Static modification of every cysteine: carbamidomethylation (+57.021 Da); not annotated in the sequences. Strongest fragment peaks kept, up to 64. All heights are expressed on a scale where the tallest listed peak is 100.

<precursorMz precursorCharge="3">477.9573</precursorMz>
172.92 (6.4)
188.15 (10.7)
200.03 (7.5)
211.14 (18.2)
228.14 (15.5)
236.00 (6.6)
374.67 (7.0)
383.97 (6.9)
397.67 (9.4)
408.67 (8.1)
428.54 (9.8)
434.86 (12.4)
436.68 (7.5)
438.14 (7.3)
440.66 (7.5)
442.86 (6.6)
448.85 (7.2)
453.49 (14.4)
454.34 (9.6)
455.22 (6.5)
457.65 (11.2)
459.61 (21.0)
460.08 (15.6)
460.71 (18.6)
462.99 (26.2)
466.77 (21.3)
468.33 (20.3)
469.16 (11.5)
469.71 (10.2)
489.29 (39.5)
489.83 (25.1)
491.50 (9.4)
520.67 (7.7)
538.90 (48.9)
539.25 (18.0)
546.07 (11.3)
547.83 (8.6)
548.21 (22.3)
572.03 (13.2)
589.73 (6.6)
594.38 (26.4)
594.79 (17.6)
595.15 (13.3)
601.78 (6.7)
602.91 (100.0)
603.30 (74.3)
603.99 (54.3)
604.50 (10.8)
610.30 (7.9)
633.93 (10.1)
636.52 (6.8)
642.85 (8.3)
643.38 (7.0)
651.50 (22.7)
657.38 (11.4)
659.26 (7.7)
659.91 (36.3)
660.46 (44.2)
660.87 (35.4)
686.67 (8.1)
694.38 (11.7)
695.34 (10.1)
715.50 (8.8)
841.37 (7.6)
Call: INQVYVVLKVEK
Match probability: 0.99
Other candidates: none found
Error: +0.3 ppm | Matched intensity: 28% | Backbone bonds with an ion: 8 of 11 | Precursor neutral mass: 1430.850 Da | Residues whose order the peaks leave open: Y5-V6, L8-K9, V10-E11
Peak identities: y3++ at 188.15, a2 at 200.03, b2-NH3 at 211.14, b2 at 228.14, b7++ at 408.67, b4-NH3 at 438.14, y8++ at 489.29, y9++ at 538.90, y10++ at 602.91, b11++ at 643.38, y11++ at 659.91, y6 at 715.50

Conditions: Species of origin: Escherichia coli. Sample details: material: cells. Protease: trypsin. These spectra were measured on LTQ Orbitrap Elite. Fragment tolerance: 0.5 m/z.